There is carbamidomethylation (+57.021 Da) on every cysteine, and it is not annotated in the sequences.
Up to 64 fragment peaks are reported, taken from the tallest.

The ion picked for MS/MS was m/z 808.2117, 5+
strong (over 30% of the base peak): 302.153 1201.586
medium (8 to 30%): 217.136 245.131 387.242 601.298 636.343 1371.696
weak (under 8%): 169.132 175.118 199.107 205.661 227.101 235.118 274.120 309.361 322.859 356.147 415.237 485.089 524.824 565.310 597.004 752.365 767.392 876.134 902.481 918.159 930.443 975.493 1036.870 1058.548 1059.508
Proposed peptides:
#1 LCPHPLLRPPPSAAPQAILCHPSLQPEEYMAYVQR | high
PTMs: only the fixed ones; Elemental formula: C181H282N50O49S3; Monoisotopic mass: 4036.0274 Da; Error: -1.3 ppm; Matched intensity: 12%; Cleavages seen: 8 of 34; From protein: Protein OS-9 (OS9, Q13438); Measured neutral mass: 4036.022 Da
Matched peaks:
y(1)+	175.118
b(2)+	274.120
y(4)+	565.310
y(5)+	636.343
y(6)+	767.392
b(17)++	902.481
b(25)+++	918.159
y(7)+	930.443
Probable co-eluting peptide: IMGIPEEEQMGLLR, 2+, precursor 808.41. Ions: b(2)+ 245.131, b(3)+ 302.153, b(4)+ 415.237, y(8)+ 975.493, y(10)+ 1201.586

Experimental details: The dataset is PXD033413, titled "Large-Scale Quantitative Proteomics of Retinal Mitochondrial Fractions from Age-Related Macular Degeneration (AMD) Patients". The sample is from Homo sapiens. The proteins underwent trypsin digestion. Instrument for these spectra: Orbitrap Fusion Lumos.